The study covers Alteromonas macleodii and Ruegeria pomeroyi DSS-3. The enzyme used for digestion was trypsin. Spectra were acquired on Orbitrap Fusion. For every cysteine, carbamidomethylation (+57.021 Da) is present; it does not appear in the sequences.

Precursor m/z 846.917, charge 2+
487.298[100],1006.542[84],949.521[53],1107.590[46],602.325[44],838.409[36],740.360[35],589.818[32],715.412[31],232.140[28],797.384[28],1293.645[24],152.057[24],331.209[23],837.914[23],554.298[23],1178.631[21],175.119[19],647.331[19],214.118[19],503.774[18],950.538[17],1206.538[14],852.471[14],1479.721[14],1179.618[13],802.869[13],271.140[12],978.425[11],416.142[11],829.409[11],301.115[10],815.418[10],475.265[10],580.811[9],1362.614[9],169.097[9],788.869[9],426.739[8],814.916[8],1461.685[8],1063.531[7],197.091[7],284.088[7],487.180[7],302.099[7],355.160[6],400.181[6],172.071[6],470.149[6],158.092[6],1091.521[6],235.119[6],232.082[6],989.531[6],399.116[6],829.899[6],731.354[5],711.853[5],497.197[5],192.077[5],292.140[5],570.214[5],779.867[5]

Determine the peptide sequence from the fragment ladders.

The precursor, m/z 846.917 with charge state 2+, has neutral mass 1691.819 Da.

With water plus a proton (19.018) as the starting point, the y ladder from the C-terminus reads:
y1 175.119: +156.101 = R
y2 232.140: +57.021 = G
y3 331.209: +99.069 = V
y 487.298: +156.089 = a gap that fits R, or G + V (order open)
y 602.325: +115.027 = D
y 715.412: +113.087 = L/I
y 852.471: +137.059 = H
y 949.521: +97.050 = P
y 1006.542: +57.021 = G
y 1107.590: +101.048 = T
y 1178.631: +71.041 = A
y 1293.645: +115.014 = D
y 1479.721: +186.076 = a gap that fits W, or A + D, or E + G (order open)
Whole peptide (MH+) minus the last y ion: 213.11 = a gap that fits G + R, or N + V (order open)

b series, N-terminal residue first, counted from a proton (1.007):
b2 214.118: +213.111 = a gap that fits G + R, or N + V (order open)
b3 271.140: +57.022 = G
b4 400.181: +129.041 = E
b 978.425: +578.244 = a gap that this step does not resolve
b 1091.521: +113.096 = L/I
b 1206.538: +115.017 = D
b 1362.614: +156.076 = a gap that fits G + V (order open)
b 1461.685: +99.071 = V
Delta (MH+ - H2O - last b): 213.13 = a gap that fits G + R, or N + V (order open)

These steps get as far as (213.111 Da)GEDATGPHLD(156.076 Da)VGR, leaving the gaps open. Each L may be isoleucine.

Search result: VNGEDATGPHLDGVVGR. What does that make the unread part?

Gap 213.111 -> VN (213.111)
Gap 156.076 -> GV (156.090)
The peptide's calculated mass is 1691.823 Da.

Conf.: 99%
Peaks accounted for: 158.092 = y1-NH3, 172.071 = int NG, 175.119 = y1, 197.091 = b2-NH3, 214.118 = b2, 232.140 = y2, 235.119 = int PH, 271.140 = b3, 284.088 = int GED-H2O, 292.140 = int GPH, 301.115 = int NGE, 302.099 = int GED, 331.209 = y3, 400.181 = b4, 416.142 = int NGED, 426.739 = y8(2+), 475.265 = y9(2+), 487.298 = y5, 497.197 = b5-H2O, 503.774 = y10(2+), 554.298 = y11(2+), 580.811 = y12-H2O(2+), 589.818 = y12(2+), 602.325 = y6, 647.331 = y13(2+), 711.853 = y14(2+), 715.412 = y7, 731.354 = b15(2+), 740.360 = y15(2+), 788.869 = y16-NH3(2+), 797.384 = y16(2+), 837.914 = parent-H2O(2+), 838.409 = parent-NH3(2+), 852.471 = y8, 949.521 = y9, 978.425 = b10, 1006.542 = y10, 1091.521 = b11, 1107.590 = y11, 1178.631 = y12, 1206.538 = b12, 1293.645 = y13, 1362.614 = b14, 1461.685 = b15, 1479.721 = y15